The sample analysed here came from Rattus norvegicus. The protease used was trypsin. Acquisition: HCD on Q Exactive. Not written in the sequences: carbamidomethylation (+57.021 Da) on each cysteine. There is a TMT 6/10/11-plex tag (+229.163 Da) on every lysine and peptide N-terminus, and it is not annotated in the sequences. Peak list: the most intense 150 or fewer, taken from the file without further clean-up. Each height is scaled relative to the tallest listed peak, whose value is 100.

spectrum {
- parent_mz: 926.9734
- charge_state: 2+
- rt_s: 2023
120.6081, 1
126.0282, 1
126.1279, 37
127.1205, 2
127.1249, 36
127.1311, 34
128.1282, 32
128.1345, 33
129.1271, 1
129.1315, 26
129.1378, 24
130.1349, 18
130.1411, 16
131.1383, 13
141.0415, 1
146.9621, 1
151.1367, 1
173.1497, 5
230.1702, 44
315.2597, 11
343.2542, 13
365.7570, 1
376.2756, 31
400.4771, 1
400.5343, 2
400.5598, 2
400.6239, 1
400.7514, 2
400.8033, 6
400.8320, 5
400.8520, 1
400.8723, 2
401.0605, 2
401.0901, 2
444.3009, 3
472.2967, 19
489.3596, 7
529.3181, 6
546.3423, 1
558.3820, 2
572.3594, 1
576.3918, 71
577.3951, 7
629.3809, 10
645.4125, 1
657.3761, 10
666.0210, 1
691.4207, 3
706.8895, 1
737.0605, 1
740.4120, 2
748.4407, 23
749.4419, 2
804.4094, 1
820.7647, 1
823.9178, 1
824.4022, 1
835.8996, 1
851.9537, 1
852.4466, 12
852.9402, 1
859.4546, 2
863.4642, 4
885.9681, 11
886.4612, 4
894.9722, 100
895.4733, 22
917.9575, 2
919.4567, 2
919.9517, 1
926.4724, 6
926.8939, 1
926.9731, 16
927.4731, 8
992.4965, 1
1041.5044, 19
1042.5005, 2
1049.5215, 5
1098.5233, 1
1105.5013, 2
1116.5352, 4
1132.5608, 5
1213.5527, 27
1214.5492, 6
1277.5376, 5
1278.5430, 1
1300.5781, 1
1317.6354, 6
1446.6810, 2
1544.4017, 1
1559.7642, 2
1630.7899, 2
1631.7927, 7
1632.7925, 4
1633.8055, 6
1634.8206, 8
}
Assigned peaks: reporter ion = 126.13, reporter ion = 127.12, reporter ion = 127.12, reporter ion = 127.13, reporter ion = 128.13, reporter ion = 128.13, reporter ion = 129.13, reporter ion = 129.13, reporter ion = 129.14, reporter ion = 130.13, reporter ion = 130.14, reporter ion = 131.14, intact tag = 230.17, a_1 = 315.26, b_1 = 343.25, y_1 = 376.28, a_2 = 444.30, b_2 = 472.30, y_2 = 489.36, b_3 = 529.32, y_3-H2O = 558.38, y_3 = 576.39, y_3 iso1 = 577.40, a_4 = 629.38, b_4 = 657.38, y_4 = 691.42, b_5-CH4SO = 740.41, y_5 = 748.44, y_5 iso1 = 749.44, b_5 = 804.41, y_6 = 863.46, precursor-CH4SO^2 = 894.97, precursor-CH4SO^2 iso1 = 895.47, precursor-H2O^2 = 917.96, b_7-CH4SO = 926.47, precursor^2 = 926.97, precursor^2 iso1 = 927.47, b_8-CH4SO = 1041.50, b_8-CH4SO iso1 = 1042.50, y_8 = 1049.52, b_9-CH4SO = 1098.52, b_8 = 1105.50, y_9-CH4SO = 1132.56, b_10-CH4SO = 1213.55, b_10-CH4SO iso1 = 1214.55, b_11-CH4SO = 1300.58, y_12-CH4SO = 1446.68
Putative peptide: LEGQM[+15.9949]GEDGN[+0.9840]SIK
Certainty: firm
Mods: oxidation on M5 and deamidation on N10
Formula: C71[13C]8H131N17[15N]2O29S
Calculated mass: 1851.9290 Da
Error: +1.8 ppm
Share of listed intensity explained: 85%
Cleavages seen: 11 of 12
Protein match: Neural cell adhesion molecule 1 (Ncam1, P13596)
Residues: 617-629
Protein's organism: Rattus norvegicus